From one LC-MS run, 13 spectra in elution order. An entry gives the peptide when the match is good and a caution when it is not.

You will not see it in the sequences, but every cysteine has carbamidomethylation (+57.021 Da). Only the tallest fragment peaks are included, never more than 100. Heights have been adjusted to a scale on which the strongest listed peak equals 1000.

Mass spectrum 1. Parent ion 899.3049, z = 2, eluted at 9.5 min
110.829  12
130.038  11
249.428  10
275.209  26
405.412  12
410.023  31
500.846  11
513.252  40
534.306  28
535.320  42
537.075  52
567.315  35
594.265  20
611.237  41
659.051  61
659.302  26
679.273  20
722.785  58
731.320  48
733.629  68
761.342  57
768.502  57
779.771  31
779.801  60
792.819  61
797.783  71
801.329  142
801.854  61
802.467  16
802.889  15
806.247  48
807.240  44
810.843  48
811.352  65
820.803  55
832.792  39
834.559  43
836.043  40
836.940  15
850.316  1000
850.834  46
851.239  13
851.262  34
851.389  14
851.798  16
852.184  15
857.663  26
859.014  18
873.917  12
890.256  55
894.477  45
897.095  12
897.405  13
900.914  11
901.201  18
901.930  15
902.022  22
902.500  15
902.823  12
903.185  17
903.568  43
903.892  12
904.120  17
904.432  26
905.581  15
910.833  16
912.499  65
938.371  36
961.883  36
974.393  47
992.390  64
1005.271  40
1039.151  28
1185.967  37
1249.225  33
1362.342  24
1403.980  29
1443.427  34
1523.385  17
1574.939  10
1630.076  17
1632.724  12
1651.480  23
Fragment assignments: -
Possible peptides: unidentified

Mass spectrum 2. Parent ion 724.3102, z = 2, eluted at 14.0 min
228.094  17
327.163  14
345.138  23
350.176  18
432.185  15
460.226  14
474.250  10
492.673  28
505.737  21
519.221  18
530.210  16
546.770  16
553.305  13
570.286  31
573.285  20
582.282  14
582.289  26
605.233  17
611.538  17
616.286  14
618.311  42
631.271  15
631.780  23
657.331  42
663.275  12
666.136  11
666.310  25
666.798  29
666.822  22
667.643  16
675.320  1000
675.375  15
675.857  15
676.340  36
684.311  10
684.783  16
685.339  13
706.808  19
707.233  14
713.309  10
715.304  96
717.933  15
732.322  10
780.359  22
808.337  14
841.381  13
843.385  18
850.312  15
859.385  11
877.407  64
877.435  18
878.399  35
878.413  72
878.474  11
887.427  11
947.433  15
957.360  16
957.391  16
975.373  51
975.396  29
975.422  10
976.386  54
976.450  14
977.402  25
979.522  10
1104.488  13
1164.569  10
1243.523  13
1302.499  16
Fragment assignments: 605.233 (y5), 975.373 (y9), 631.271 (y12++), 666.798 (y13++), 345.138 (b4), 570.286 (b6), 657.331 (b7), 843.385 (b9), 530.210 (y4-H2O), 780.359 (y8-H3PO4), 877.407 (y9-H3PO4), 957.360 (y9-H2O), 546.770 (y11-H3PO4++), 1243.523 (y12-H2O), 582.289 (y12-H3PO4++), 675.320 (precursor-H3PO4++), 715.304 (precursor-H2O++)
Possible peptides: {"DAASKPSGEGSFS[+79.9663]K": "low", "DAASKPSGEGS[+79.9663]FSK": "low"}

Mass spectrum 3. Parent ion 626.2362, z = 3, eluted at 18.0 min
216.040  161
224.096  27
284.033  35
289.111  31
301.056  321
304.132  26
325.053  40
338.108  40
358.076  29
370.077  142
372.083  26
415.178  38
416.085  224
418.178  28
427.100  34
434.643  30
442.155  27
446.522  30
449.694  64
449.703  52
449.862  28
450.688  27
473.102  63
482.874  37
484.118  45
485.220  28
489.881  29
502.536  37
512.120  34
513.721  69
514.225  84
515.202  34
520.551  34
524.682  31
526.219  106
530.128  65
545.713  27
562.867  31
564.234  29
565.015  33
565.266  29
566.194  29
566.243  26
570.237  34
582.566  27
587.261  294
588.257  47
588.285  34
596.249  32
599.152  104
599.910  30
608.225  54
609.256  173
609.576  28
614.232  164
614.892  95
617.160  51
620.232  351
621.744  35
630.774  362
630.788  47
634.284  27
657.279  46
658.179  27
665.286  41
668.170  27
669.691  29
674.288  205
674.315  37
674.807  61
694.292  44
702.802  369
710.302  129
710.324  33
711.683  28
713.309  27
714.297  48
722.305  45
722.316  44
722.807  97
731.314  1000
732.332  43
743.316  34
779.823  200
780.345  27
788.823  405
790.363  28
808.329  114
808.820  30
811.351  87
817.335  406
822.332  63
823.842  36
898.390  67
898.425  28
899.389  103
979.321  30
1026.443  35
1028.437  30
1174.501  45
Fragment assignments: 415.178 (y3), 609.256 (y5), 710.302 (y6), 811.351 (y7), 898.390 (y8), 449.694 (y8++), 1026.443 (y9), 513.721 (y9++), 587.261 (y10++), 630.774 (y11++), 674.288 (y12++), 702.802 (y13++), 731.314 (y14++), 788.823 (y15++), 526.219 (y15+++), 817.335 (y16++), 301.056 (b2), 416.085 (b3), 473.102 (b4), 530.128 (b5), 617.160 (b6), 979.321 (b9), 665.286 (y12-H2O++), 694.292 (y13-NH3++), 722.305 (y14-H2O++), 722.807 (y14-NH3++), 779.823 (y15-H2O++), 808.329 (y16-H2O++), 808.820 (y16-NH3++), 512.120 (b5-H2O), 599.152 (b6-H2O), 216.040 (a1), 620.232 (precursor-H2O+++), 514.225 (y9++ isotope)
Possible peptides: {"Y[+79.9663]GDGGSSFQSTTGHCVH": "very high"}

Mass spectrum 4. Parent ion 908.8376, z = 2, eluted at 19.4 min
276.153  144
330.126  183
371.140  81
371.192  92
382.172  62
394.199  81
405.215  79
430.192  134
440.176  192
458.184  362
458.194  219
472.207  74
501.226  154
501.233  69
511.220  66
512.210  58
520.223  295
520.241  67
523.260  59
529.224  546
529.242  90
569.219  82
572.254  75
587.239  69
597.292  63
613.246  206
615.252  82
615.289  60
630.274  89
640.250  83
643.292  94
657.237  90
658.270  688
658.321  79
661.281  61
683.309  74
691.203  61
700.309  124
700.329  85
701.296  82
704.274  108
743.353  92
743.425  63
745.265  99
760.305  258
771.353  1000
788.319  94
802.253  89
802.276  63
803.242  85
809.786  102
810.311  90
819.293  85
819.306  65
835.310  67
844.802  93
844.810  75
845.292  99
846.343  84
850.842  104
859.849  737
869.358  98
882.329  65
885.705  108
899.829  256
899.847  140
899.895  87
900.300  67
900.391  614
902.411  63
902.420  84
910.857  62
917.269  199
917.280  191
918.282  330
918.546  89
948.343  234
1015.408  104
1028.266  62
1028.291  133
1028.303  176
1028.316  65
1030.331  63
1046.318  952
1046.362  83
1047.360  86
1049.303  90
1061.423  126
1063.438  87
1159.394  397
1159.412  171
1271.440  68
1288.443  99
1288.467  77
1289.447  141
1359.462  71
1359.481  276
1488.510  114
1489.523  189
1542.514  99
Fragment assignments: 276.153 (y2), 520.223 (y4), 802.253 (y6), 917.280 (y7), 1046.318 (y8), 1159.412 (y9), 1288.443 (y10), 1359.481 (y11), 1488.510 (y12), 844.810 (y14++), 458.184 (b5), 529.224 (b6), 658.270 (b7), 771.353 (b8), 900.391 (b9), 1015.408 (b10), 704.274 (y6-H3PO4), 819.306 (y7-H3PO4), 948.343 (y8-H3PO4), 1028.303 (y8-H2O), 1061.423 (y9-H3PO4), 1271.440 (y10-NH3), 760.305 (y13-H3PO4++), 440.176 (b5-H2O), 511.220 (b6-H2O), 640.250 (b7-H2O), 430.192 (a5), 501.226 (a6), 630.274 (a7), 743.353 (a8), 859.849 (precursor-H3PO4++), 899.829 (precursor-H2O++), 1289.447 (y10 isotope), 1489.523 (y12 isotope)
Possible peptides: {"GAAEEAELEDS[+79.9663]DDEEK": "very high"}

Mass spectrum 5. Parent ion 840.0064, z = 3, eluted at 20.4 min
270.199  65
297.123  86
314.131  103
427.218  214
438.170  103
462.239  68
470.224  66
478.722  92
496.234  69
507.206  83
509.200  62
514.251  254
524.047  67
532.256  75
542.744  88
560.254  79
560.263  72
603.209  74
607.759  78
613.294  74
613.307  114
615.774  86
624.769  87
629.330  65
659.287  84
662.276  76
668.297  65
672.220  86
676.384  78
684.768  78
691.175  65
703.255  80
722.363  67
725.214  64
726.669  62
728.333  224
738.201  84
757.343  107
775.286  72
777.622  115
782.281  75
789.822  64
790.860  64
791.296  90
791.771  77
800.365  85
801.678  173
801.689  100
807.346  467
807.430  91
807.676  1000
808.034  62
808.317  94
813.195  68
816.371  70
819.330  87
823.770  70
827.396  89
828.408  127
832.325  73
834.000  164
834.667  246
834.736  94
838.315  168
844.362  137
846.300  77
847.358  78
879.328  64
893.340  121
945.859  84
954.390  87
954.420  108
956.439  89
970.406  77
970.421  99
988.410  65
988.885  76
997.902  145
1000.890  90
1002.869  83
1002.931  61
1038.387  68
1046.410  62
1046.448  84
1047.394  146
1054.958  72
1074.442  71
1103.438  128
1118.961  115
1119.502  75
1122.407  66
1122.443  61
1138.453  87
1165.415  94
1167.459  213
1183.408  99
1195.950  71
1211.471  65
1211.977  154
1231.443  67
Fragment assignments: 613.307 (y5), 728.333 (y6), 827.396 (y7), 956.439 (y8), 478.722 (y8++), 1119.502 (y9), 560.254 (y9++), 624.769 (y10++), 1002.869 (y17++), 1046.410 (y18++), 1167.459 (y20++), 314.131 (b3), 427.218 (b4), 514.251 (b5), 844.362 (b8), 988.410 (b10), 1103.438 (b11), 1122.407 (b20++), 615.774 (y10-H2O++), 659.287 (y11-H3PO4++), 893.340 (y15-NH3++), 496.234 (b5-H2O), 970.406 (b10-H2O), 816.371 (a8), 807.346 (precursor-H3PO4+++), 834.000 (precursor-H2O+++), 507.206 (internal YEVD), 807.676 (precursor-H3PO4+++ isotope)
Possible peptides: {"PSEISDSQGSDS[+79.9663]EYEVDSNHQK": "high", "PSEISDSQGS[+79.9663]DSEYEVDSNHQK": "very low"}

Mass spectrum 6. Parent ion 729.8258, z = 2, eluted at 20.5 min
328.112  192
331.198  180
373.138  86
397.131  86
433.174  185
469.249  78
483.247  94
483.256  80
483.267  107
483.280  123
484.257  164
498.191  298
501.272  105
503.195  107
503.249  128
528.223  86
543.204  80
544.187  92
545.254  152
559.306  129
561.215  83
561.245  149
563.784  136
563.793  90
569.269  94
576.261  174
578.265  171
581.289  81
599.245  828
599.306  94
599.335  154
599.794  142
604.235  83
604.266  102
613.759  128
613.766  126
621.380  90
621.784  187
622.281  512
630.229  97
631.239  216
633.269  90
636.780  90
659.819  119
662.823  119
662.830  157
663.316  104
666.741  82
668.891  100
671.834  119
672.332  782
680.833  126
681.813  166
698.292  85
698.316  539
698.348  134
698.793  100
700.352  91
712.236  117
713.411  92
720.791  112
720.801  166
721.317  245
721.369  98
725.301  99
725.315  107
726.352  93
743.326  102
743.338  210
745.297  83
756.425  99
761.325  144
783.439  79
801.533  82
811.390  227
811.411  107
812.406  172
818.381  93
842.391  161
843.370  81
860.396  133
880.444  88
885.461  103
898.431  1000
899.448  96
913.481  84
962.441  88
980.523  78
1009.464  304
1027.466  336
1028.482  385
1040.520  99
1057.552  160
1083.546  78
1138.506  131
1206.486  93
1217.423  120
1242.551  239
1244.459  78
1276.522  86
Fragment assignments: 331.198 (y3), 498.191 (y4), 599.245 (y5), 698.316 (y6), 811.390 (y7), 898.431 (y8), 1027.466 (y9), 578.265 (y10++), 1242.551 (y11), 621.784 (y11++), 561.215 (b5), 761.325 (b7), 860.396 (b8), 501.272 (y5-H3PO4), 713.411 (y7-H3PO4), 1009.464 (y9-H2O), 1057.552 (y10-H3PO4), 1138.506 (y10-NH3), 569.269 (y10-H2O++), 543.204 (b5-H2O), 544.187 (b5-NH3), 630.229 (b6-H2O), 743.326 (b7-H2O), 842.391 (b8-H2O), 843.370 (b8-NH3), 680.833 (precursor-H3PO4++), 721.317 (precursor-NH3++)
Possible peptides: {"SESQESLVTS[+79.9663]PSK": "high", "SESQESLVTSPS[+79.9663]K": "very low"}

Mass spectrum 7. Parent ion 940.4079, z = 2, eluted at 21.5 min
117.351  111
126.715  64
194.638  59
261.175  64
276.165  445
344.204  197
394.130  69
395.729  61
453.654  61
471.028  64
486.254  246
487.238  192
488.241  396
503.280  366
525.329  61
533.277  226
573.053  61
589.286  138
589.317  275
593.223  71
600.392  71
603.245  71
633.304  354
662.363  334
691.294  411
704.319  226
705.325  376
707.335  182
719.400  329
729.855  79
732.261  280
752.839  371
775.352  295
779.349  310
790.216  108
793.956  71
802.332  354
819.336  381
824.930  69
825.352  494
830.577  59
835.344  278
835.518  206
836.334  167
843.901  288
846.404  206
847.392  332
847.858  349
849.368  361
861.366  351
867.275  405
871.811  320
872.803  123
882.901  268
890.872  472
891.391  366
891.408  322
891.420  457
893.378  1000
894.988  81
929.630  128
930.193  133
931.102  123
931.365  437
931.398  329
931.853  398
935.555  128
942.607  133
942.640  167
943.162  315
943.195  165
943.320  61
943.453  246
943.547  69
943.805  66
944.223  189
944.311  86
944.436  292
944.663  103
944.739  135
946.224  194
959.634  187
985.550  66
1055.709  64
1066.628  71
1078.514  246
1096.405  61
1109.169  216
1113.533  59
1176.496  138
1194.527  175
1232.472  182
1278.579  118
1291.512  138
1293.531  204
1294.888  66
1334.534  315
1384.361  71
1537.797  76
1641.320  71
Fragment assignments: 276.165 (y2), 488.241 (y4), 589.286 (y5), 704.319 (y6), 775.352 (y7), 846.404 (y8), 835.344 (y16++), 603.245 (b6), 1176.496 (b12), 1291.512 (b13), 1078.514 (b12-H3PO4), 891.420 (precursor-H3PO4++), 931.398 (precursor-H2O++)
Possible peptides: {"PLS[+79.9663]PAGSSQEAADTPDTR": "moderate"}

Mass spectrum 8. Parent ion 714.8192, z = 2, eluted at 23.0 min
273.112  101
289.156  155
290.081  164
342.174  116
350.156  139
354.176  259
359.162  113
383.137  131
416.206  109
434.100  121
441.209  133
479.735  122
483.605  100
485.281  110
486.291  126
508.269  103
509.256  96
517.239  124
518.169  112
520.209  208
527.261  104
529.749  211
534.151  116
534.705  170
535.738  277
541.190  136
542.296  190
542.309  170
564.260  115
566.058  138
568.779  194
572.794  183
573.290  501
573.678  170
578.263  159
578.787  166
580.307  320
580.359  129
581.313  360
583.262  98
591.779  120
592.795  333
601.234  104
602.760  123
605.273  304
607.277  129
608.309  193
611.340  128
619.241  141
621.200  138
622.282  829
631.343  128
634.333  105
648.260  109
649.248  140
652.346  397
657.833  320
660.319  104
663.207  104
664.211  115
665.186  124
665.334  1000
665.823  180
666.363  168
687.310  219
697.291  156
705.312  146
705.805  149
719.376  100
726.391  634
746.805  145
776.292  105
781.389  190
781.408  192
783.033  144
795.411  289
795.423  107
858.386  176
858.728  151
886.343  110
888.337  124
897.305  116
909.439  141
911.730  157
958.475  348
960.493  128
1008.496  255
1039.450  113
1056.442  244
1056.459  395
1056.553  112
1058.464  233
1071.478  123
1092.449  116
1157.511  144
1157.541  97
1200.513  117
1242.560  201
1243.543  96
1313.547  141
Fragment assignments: 289.156 (y2), 485.281 (y4), 542.309 (y5), 726.391 (y7), 1056.459 (y9), 578.263 (y10++), 1242.560 (y11), 886.343 (b8), 795.411 (y8-H3PO4), 958.475 (y9-H3PO4), 479.735 (y9-H3PO4++), 520.209 (y9-NH3++), 572.794 (y11-H3PO4++), 608.309 (y12-H3PO4++), 354.176 (b4-H2O), 517.239 (b5-H2O), 665.334 (precursor-H3PO4++), 705.312 (precursor-H2O++), 705.805 (precursor-NH3++), 573.290 (y11-H3PO4++ isotope)
Possible peptides: {"NASVYS[+79.9663]PSGPVNR via the M+1 peak": "high"}

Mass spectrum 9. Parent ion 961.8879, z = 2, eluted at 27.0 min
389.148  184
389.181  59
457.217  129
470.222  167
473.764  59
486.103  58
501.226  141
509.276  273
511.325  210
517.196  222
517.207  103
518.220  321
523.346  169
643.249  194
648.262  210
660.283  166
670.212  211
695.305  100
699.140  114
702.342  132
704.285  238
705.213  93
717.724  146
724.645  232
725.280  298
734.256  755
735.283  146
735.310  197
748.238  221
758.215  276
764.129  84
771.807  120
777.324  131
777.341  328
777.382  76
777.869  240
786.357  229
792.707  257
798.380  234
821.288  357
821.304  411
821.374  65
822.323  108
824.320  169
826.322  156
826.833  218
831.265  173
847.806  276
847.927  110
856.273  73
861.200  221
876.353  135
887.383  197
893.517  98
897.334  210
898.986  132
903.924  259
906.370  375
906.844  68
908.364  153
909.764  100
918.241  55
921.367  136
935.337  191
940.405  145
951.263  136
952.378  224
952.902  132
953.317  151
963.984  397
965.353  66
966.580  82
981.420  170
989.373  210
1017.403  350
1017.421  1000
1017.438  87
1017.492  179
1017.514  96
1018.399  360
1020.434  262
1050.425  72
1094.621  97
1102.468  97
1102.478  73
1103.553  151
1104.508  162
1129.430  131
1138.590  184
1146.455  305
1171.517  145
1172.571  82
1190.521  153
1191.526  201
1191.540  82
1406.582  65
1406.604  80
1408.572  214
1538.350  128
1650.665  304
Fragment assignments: 734.256 (y5), 821.288 (y6), 1017.403 (y8), 1146.455 (y9), 1406.582 (y11), 389.148 (b3), 517.207 (b4), 777.324 (b6), 906.370 (b7), 1102.478 (b9), 1129.430 (y9-NH3), 1171.517 (b10-H2O)
Possible peptides: {"ICDQPYEPVSPY[+79.9663]SCK": "moderate"}

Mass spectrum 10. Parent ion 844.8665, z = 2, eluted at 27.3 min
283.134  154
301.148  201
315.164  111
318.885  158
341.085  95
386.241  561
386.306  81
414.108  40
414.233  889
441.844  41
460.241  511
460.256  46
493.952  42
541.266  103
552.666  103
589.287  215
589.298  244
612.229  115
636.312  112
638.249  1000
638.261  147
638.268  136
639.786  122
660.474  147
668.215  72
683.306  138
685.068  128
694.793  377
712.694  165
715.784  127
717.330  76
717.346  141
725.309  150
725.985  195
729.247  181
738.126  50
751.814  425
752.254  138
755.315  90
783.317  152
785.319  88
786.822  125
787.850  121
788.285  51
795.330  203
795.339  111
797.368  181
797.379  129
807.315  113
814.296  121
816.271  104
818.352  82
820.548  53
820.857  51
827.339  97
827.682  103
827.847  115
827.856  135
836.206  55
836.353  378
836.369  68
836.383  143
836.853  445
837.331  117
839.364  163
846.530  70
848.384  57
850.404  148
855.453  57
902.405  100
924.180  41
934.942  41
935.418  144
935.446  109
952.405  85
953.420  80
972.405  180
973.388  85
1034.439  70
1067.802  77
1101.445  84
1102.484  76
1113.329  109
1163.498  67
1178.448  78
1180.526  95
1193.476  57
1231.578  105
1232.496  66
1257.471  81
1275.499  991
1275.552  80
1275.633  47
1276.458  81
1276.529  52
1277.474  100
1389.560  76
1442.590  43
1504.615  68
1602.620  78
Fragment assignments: 460.241 (y4), 589.287 (y5), 717.346 (y6), 848.384 (y7), 935.418 (y8), 1178.448 (y9), 1275.499 (y10), 638.249 (y10++), 694.793 (y11++), 751.814 (y12++), 795.330 (y13++), 301.148 (b3), 414.233 (b4), 972.405 (b8), 1257.471 (y10-H2O), 786.822 (y13-NH3++), 386.241 (a4), 836.353 (precursor-NH3++), 816.271 (internal PY[+79.9663]SMQE), 836.853 (precursor-NH3++ isotope)
Possible peptides: {"VSNLPY[+79.9663]SMQEPDTK": "very high"}

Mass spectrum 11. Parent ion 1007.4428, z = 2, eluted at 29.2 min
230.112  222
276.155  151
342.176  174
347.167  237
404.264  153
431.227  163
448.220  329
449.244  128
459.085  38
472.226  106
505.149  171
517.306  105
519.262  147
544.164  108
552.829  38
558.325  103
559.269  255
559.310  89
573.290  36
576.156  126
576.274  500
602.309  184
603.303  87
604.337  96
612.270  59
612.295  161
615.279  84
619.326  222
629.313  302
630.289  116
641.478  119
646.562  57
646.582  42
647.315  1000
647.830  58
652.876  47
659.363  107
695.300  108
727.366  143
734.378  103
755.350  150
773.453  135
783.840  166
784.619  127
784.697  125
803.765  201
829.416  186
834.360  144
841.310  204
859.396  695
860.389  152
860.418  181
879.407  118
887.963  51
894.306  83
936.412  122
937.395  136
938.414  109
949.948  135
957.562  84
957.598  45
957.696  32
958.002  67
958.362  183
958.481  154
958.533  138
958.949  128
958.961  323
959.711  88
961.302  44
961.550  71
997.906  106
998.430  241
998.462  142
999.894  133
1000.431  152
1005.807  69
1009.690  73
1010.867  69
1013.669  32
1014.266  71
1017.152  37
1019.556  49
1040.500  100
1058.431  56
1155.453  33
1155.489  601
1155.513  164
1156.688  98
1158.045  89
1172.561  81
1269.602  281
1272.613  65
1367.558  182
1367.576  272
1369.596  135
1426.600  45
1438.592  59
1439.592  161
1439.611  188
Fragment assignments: 276.155 (y2), 517.306 (y4), 604.337 (y5), 1058.431 (y9), 1155.489 (y10), 1367.576 (y12), 1438.592 (y13), 783.840 (y14++), 834.360 (y15++), 936.412 (y17++), 347.167 (b4), 448.220 (b5), 576.274 (b6), 647.315 (b7), 859.396 (b9), 1172.561 (y11-H3PO4), 1269.602 (y12-H3PO4), 629.313 (b7-H2O), 630.289 (b7-NH3), 998.430 (precursor-H2O++)
Possible peptides: {"AAFGTQAPDPGS[+79.9663]TESLQEK": "low", "AAFGTQAPDPGST[+79.9663]ESLQEK": "very low", "AAFGTQAPDPGSTES[+79.9663]LQEK": "very low"}

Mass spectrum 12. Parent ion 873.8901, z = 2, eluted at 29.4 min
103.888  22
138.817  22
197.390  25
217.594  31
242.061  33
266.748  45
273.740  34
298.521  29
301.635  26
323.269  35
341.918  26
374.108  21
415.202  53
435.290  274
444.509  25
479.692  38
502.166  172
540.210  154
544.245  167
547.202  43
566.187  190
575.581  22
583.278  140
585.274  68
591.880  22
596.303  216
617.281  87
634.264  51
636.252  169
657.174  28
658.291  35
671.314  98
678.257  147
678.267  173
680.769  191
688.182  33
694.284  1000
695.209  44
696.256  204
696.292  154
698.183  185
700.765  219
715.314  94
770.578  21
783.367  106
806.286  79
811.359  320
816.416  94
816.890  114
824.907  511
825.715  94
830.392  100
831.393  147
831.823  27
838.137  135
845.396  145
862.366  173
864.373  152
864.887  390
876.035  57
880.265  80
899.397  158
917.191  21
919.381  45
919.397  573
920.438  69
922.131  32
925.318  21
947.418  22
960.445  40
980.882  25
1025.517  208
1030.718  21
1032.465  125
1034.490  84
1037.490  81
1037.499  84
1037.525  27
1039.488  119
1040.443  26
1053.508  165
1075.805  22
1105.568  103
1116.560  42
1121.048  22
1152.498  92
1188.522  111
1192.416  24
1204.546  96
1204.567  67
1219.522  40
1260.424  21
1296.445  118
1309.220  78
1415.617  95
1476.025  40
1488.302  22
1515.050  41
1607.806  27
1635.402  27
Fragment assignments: 540.210 (y4), 694.284 (y6), 862.366 (y8), 919.397 (y9), 415.202 (b4), 544.245 (b5), 658.291 (b6), 715.314 (b7), 1053.508 (b11), 596.303 (y6-H3PO4), 1105.568 (y12-H3PO4), 811.359 (b8-NH3), 1025.517 (a11), 824.907 (precursor-H3PO4++), 864.887 (precursor-H2O++)
Possible peptides: {"PVSMENGLGPAPGS[+79.9663]PEK": "very high"}

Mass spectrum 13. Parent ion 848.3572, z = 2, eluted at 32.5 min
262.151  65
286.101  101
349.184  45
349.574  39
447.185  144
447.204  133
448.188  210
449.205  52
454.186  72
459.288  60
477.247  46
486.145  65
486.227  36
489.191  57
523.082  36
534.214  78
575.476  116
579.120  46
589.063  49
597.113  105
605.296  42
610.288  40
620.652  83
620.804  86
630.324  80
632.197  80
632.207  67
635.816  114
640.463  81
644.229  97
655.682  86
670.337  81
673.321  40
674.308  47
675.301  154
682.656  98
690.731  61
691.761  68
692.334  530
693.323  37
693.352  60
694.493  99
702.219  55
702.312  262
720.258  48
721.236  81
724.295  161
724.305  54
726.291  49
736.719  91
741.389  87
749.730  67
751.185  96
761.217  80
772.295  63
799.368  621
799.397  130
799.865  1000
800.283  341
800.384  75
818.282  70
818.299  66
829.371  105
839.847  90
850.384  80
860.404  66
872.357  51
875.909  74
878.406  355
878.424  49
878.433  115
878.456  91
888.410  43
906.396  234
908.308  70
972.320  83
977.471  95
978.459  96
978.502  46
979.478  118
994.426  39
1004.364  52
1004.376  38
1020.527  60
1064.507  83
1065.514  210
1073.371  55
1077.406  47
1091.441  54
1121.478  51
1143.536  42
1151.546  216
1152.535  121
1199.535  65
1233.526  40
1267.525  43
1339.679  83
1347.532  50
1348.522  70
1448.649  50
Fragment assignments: 262.151 (y2), 349.184 (y3), 477.247 (y4), 605.296 (y5), 692.334 (y6), 878.406 (y7), 977.471 (y8), 1064.507 (y9), 1151.546 (y10), 724.295 (y12++), 632.197 (b5), 818.299 (b7), 1004.376 (b8), 1347.532 (b11), 675.301 (y6-NH3), 860.404 (y7-H2O), 447.185 (b4-H3PO4), 534.214 (b5-H3PO4), 800.283 (b7-H2O), 906.396 (b8-H3PO4), 1121.478 (b10-H3PO4), 799.368 (precursor-H3PO4++), 839.847 (precursor-NH3++), 799.865 (precursor-H3PO4++ isotope)
Possible peptides: {"TFS[+79.9663]ESSVWSQQSSR": "high", "T[+79.9663]FSESSVWSQQSSR": "very low"}

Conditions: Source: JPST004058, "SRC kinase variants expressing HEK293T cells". Sample from Homo sapiens. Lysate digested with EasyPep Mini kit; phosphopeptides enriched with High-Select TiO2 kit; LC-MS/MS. Peptides were generated by digestion with trypsin.